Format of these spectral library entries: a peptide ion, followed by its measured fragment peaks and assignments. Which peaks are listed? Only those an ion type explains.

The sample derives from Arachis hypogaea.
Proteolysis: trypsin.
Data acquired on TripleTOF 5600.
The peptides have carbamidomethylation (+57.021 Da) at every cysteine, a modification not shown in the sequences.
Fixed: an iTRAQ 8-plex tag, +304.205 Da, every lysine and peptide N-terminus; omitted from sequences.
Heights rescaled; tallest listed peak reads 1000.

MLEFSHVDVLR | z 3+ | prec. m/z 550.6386
(436.25 : 1000) "b1"
(601.37 : 676) "y5"
(387.28 : 622) "y3"
(175.12 : 557) "y1"
(502.30 : 472) "y4"
(1649.90 : 263) "prec"
(738.42 : 244) "y6"
(825.44 : 209) "b4"
(225.10 : 189) "internal SH"
(894.47 : 174) "b5-H2O"
(972.53 : 167) "y8"
(271.18 : 160) "y2-NH3"
(912.49 : 147) "b5"
(209.14 : 135) "internal HV-CO"
(408.26 : 124) "a1"
(650.38 : 120) "a3"
(369.72 : 108) "y6²⁺"
(237.13 : 94) "internal HV"
(288.20 : 86) "y2"
(451.23 : 82) "internal HVDV"
(314.17 : 75) "internal VDV"
(352.16 : 70) "internal HVD"
(243.13 : 67) "internal LE"
(521.33 : 66) "a2"
Reliability: very high

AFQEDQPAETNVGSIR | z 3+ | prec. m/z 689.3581
(376.25 : 1000) "b1"
(523.32 : 329) "b2"
(651.38 : 311) "b3"
(746.42 : 311) "y7"
(895.46 : 294) "b5"
(432.26 : 220) "y4"
(875.47 : 213) "y8"
(169.10 : 198) "internal PA"
(946.49 : 177) "y9"
(780.42 : 176) "b4"
(645.36 : 162) "y6"
(495.32 : 157) "a2"
(1025.52 : 149) "y10-H2O"
(1154.60 : 140) "y11-NH3"
(375.24 : 128) "y3"
(298.14 : 115) "internal PAE"
(305.22 : 107) "intact tag"
(1023.49 : 99) "b6"
(929.47 : 94) "y9-NH3"
(531.33 : 93) "y5"
(1005.50 : 93) "b6-H2O"
(623.38 : 90) "a3"
(1043.53 : 78) "y10"
Reliability: very high

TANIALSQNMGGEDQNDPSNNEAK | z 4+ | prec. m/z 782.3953
(775.47 : 1000) "b5"
(591.35 : 932) "b3"
(522.36 : 917) "y2"
(451.31 : 501) "y1"
(888.54 : 383) "b6"
(1063.58 : 281) "y7"
(704.42 : 276) "b4"
(477.29 : 195) "b2"
(406.26 : 190) "b1"
(879.49 : 180) "y5"
(305.21 : 172) "intact tag"
(765.45 : 169) "y4"
(359.12 : 152) "internal GGED"
(358.14 : 112) "internal DQN"
(1046.55 : 111) "y7-NH3"
(1217.70 : 107) "b9"
(563.34 : 77) "a3"
Reliability: very high

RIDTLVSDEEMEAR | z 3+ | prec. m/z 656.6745
(246.15 : 1000) "y2"
(875.56 : 583) "a5"
(764.33 : 578) "y6"
(1204.69 : 496) "b8"
(903.56 : 450) "b5"
(635.29 : 386) "y5"
(506.24 : 385) "y4"
(689.42 : 376) "b3"
(1065.46 : 360) "y9"
(395.74 : 351) "b4²⁺"
(772.46 : 347) "b4-H2O"
(672.40 : 318) "b3-NH3"
(966.37 : 303) "y8"
(790.47 : 273) "b4"
(1462.77 : 268) "b10"
(1002.64 : 223) "b6"
(229.13 : 203) "y2-NH3"
(332.11 : 194) "internal SDE"
(461.15 : 193) "internal SDEE"
(461.31 : 190) "b1"
(1089.65 : 156) "b7"
(375.20 : 141) "y3"
(746.30 : 133) "y6-H2O"
(374.12 : 129) "internal DEE"
(1279.57 : 128) "y11"
Reliability: very high